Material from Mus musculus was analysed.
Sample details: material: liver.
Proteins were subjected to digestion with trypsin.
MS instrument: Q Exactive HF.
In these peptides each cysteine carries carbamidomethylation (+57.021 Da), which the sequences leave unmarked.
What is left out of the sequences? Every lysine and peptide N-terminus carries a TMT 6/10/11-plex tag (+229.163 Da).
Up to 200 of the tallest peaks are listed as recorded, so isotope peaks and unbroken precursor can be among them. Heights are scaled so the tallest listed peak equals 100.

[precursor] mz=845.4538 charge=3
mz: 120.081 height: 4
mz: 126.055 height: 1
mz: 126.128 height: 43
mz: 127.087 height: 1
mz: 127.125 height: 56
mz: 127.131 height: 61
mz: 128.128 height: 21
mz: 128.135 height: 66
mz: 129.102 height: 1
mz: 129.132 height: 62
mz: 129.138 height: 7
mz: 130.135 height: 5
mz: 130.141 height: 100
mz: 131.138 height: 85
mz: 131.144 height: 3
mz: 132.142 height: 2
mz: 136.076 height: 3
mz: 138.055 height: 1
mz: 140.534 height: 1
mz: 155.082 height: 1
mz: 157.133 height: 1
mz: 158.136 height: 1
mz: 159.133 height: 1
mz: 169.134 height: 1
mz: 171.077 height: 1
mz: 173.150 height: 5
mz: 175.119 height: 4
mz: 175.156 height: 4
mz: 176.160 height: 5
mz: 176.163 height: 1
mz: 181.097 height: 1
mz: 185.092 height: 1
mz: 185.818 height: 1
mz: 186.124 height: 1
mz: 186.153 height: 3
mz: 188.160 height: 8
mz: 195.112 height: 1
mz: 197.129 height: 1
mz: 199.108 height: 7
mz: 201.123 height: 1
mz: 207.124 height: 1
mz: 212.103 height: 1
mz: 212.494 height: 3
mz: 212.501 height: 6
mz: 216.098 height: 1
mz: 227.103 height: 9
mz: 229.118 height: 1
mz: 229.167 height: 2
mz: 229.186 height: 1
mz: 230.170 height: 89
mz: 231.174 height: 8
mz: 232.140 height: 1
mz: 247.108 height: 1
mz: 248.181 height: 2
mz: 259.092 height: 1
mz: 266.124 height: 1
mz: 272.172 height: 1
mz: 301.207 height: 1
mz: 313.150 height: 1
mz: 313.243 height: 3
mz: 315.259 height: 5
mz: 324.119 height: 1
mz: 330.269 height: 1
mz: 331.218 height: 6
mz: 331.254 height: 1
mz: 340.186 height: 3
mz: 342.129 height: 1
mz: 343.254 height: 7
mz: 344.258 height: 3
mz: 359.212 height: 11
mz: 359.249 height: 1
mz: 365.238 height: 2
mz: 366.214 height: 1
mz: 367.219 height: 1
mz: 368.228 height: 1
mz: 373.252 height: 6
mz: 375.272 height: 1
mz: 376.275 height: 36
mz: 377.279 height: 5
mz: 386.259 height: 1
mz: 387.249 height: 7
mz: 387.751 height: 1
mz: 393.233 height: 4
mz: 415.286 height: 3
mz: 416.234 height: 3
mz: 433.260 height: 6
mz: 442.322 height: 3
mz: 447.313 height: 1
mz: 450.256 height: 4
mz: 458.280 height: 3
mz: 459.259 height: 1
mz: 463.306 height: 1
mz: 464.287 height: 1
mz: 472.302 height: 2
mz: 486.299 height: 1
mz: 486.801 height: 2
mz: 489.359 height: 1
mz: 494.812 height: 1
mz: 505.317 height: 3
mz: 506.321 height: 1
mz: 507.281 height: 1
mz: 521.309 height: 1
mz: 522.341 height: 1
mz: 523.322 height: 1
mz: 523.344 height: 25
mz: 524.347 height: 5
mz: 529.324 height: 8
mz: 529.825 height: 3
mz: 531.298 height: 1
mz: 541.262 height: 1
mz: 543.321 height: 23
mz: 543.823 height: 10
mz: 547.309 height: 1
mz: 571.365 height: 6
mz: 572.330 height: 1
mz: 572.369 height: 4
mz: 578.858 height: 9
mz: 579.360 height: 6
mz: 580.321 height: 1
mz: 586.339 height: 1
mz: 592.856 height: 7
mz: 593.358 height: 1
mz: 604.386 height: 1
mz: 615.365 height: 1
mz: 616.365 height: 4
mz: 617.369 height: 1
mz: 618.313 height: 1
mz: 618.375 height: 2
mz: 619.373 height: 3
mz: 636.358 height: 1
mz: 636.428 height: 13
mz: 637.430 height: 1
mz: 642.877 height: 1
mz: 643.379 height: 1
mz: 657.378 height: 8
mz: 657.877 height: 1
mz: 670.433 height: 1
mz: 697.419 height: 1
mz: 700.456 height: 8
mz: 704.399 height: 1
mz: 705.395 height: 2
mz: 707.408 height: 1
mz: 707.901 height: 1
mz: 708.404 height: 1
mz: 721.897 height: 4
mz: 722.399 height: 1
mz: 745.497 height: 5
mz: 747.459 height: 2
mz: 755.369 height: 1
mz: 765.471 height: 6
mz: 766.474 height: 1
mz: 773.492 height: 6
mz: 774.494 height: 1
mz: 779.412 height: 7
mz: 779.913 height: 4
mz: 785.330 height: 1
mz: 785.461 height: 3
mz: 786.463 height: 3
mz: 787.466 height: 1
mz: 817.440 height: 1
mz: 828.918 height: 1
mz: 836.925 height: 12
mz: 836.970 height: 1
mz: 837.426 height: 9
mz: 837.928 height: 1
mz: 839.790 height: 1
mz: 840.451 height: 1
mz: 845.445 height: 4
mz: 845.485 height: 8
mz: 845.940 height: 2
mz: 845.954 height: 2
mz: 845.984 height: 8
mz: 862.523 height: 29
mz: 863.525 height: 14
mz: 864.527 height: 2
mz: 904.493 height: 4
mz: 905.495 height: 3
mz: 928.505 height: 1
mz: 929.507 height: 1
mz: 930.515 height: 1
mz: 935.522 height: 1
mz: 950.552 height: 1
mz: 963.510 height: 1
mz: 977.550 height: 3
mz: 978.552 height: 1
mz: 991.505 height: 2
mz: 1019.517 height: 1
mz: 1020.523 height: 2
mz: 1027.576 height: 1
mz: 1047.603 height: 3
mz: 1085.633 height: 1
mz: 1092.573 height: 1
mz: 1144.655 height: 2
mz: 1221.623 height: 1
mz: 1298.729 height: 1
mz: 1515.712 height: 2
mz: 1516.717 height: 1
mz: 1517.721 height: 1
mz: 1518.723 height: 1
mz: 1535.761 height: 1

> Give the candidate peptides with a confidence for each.
EGKPTNVEEDDPELFK
Confidence: 0.90

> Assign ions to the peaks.
120.081	immonium F
126.128	tag reporter
127.125	tag reporter
127.131	tag reporter
128.128	tag reporter
128.135	tag reporter
129.132	tag reporter
129.138	tag reporter
130.135	tag reporter
130.141	tag reporter
131.138	tag reporter
131.144	tag reporter
132.142	tag reporter isotope
181.097	int PT-18
199.108	int PT
201.123	int VE-28
216.098	int TN
227.103	int PE
229.118	int VE
230.170	cleaved tag
231.174	cleaved tag isotope
259.092	int EE
313.150	int PTN
324.119	int DPE-18
331.218	a1
340.186	int PEL
342.129	int DPE
359.212	b1
359.249	y1-17
376.275	y1
377.279	y1 isotope
387.249	b3^2
387.751	b3^2 isotope
415.286	int GK
416.234	b2
486.299	b5^2
523.344	y2
524.347	y2 isotope
541.262	int PTNVE
543.321	b6^2
543.823	b6^2 isotope
592.856	b7^2
593.358	b7^2 isotope
636.428	y3
637.430	y3 isotope
657.378	b8^2
657.877	b8^2 isotope
721.897	b9^2
722.399	b9^2 isotope
745.497	a3
747.459	y4-18
765.471	y4
766.474	y4 isotope
773.492	b3
774.494	b3 isotope
779.412	b10^2
779.913	b10^2 isotope
836.925	b11^2
837.426	b11^2 isotope
837.928	b11^2 2nd isotope
839.790	parent-17^3
862.523	y5
863.525	y5 isotope
864.527	y5 2nd isotope
977.550	y6
978.552	y6 isotope
1085.633	b6
1092.573	y7
1221.623	y8

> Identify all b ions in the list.
b1, b2, b3, b5, b6, b7, b8, b9, b10 and b11.

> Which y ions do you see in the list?
y1, y2, y3, y4, y5, y6, y7 and y8.

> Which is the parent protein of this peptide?
DnaJ homolog subfamily C member 8 (Dnajc8, Q6NZB0), residues 144 to 159.